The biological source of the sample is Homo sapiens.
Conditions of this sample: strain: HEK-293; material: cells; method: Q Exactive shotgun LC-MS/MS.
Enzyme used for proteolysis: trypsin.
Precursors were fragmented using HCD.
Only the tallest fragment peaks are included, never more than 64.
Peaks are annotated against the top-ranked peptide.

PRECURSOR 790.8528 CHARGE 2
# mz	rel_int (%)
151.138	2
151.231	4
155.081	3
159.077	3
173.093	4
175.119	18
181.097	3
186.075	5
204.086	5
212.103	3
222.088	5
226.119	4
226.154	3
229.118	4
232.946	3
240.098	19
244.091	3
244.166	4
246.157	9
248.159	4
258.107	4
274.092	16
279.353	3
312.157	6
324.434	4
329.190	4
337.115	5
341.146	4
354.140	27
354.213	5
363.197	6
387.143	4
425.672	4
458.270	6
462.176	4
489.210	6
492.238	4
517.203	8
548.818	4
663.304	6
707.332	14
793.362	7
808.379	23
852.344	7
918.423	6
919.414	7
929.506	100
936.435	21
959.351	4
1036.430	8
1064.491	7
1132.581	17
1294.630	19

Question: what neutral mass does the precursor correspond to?
That works out to 1579.691 Da: (m/z − 1.00728) × 2.

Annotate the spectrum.
354.140: b3 | 808.379: y7 | 936.435: y8 | 240.098: b2 | 175.119: y1 | 707.332: y6 | 517.203: b4 | 1064.491: y9 | 919.414: y8-NH3 | 363.197: y3 | 489.210: a4 | 918.423: y8-H2O | 337.115: b3-NH3 | 222.088: b2-H2O | 492.238: y4 | 212.103: a2

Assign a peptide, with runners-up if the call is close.
(-17.03)-QQNYQQTSQETSR - 99%